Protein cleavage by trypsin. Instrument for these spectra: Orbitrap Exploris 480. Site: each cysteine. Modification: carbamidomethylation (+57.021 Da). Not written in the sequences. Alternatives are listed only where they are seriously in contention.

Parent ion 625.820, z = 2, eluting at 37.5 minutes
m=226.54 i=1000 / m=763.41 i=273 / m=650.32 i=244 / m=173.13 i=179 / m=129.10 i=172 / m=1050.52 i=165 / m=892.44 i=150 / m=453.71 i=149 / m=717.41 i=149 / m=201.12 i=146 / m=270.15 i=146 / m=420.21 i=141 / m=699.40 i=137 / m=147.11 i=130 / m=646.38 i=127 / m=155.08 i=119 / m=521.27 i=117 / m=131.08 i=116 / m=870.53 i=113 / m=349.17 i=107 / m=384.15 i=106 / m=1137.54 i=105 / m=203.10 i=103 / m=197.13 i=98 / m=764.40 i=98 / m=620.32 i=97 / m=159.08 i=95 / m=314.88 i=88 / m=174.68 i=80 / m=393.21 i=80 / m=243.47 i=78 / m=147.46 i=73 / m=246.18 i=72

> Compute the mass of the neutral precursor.
1249.625 Da [(m/z − 1.00728) × 2].

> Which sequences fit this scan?
LSSAEIEQM[+15.9949]VK
Certainty: 0.99
Other candidates: -

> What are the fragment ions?
147.11 y1, 246.18 y2, 393.21 y3, 521.27 y4, 650.32 y5, 763.41 y6, 892.44 y7, 1050.52 y9, 1137.54 y10, 201.12 b2, 129.10 y1-H2O, 270.15 b3-H2O, 173.13 a2

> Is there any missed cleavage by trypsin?
Missed sites: 0.